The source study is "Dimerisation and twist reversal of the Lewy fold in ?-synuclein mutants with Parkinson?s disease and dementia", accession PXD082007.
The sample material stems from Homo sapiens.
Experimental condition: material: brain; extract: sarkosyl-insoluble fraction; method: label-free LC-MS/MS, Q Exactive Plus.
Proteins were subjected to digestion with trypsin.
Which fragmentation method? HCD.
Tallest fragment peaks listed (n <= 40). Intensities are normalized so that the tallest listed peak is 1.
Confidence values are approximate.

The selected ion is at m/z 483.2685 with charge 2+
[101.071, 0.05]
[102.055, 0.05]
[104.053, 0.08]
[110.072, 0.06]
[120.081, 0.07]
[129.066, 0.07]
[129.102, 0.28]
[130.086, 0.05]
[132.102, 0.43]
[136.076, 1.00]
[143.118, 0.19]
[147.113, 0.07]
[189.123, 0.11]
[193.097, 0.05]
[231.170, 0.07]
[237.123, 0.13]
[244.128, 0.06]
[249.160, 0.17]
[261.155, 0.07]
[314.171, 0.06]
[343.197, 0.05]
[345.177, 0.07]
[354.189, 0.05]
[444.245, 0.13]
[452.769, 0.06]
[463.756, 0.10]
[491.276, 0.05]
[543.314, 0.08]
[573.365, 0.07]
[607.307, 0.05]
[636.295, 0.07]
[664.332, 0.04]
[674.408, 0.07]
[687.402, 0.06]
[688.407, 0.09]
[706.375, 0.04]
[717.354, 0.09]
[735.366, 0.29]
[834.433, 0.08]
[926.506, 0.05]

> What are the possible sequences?
AGYTDKVVI [0.99]

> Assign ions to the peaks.
101.071  a2
129.066  b2
132.102  y1
136.076  Y immonium
231.170  y2
244.128  int. DK
343.197  int. DKV
345.177  int. TDK
444.245  int. TDKV
573.365  y5
636.295  b6
674.408  y6
717.354  b7-H2O
735.366  b7
834.433  b8

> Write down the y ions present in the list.
y1, y2, y5 and y6.

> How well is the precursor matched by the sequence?
The theoretical value, m/z 483.2687, yields a relative error of -0.5 ppm.

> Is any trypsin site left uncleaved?
1 missed, following K6.